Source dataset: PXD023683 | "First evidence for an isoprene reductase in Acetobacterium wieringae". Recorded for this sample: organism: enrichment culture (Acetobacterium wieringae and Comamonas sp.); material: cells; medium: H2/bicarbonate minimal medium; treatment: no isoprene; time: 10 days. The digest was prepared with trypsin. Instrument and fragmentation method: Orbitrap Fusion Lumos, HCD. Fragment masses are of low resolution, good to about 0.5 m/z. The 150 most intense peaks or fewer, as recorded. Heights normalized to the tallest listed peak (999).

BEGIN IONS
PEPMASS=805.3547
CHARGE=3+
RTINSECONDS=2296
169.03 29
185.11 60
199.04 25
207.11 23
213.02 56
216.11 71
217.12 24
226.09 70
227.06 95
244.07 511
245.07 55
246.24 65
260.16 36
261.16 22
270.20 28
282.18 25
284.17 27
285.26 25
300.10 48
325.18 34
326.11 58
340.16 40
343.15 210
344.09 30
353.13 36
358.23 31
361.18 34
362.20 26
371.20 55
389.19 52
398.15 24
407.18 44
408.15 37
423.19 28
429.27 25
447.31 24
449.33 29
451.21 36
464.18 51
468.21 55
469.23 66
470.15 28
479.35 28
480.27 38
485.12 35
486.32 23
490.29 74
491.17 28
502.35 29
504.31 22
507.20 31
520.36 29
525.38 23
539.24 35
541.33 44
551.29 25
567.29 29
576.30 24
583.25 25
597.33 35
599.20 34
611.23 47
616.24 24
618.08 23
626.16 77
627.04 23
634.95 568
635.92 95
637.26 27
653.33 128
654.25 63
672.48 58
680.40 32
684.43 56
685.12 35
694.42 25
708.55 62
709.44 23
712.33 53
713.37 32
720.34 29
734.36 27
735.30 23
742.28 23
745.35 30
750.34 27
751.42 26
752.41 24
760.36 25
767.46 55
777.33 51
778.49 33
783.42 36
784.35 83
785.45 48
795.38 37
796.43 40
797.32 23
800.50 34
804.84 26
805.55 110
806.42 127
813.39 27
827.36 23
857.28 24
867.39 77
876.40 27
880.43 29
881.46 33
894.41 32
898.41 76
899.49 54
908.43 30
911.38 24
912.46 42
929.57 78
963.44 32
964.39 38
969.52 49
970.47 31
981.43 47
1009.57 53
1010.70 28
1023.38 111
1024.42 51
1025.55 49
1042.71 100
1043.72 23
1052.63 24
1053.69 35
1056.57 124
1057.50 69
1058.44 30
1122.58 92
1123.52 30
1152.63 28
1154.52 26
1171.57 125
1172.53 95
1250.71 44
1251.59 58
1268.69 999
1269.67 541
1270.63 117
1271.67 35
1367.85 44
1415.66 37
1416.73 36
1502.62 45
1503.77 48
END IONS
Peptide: DQYGFTTVSFPDSANMYEDVK (very strong, 99%)
Molecular formula: C107H152N24O38S; Calculated mass: 2413.0420 Da; Cleavages seen: 18 of 20; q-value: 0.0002; Measured neutral mass: 2413.042 Da; Residues the ladder does not order: D1-Q2, V20-K21
Peak annotations:
m/z 1268.69: y11
m/z 634.95: y11^2
m/z 1269.67: y11 iso1
m/z 244.07: b2
m/z 343.15: y3-18
m/z 653.33: y5
m/z 1171.57: y10
m/z 1056.57: y9
m/z 1172.53: y10 iso1
m/z 227.06: b2-17
m/z 784.35: y6
m/z 898.41: y7
m/z 490.29: y4
m/z 216.11: a2
m/z 226.09: b2-18
m/z 1057.50: y9 iso1
m/z 246.24: y2
m/z 654.25: y5 iso1
m/z 899.49: y7 iso1
m/z 712.33: b6
m/z 389.19: b3-18
m/z 464.18: b4
m/z 969.52: y8
m/z 1503.77: y13 iso1
m/z 785.45: y6 iso1
m/z 611.23: b5
m/z 981.43: b9-18
m/z 1502.62: y13
m/z 407.18: b3
m/z 912.46: b8
m/z 795.38: b7-18
m/z 1415.66: y12
m/z 1416.73: y12 iso1
m/z 361.18: y3
m/z 713.37: b6 iso1
m/z 970.47: y8 iso1
m/z 880.43: y7-18
m/z 491.17: y4 iso1
m/z 813.39: b7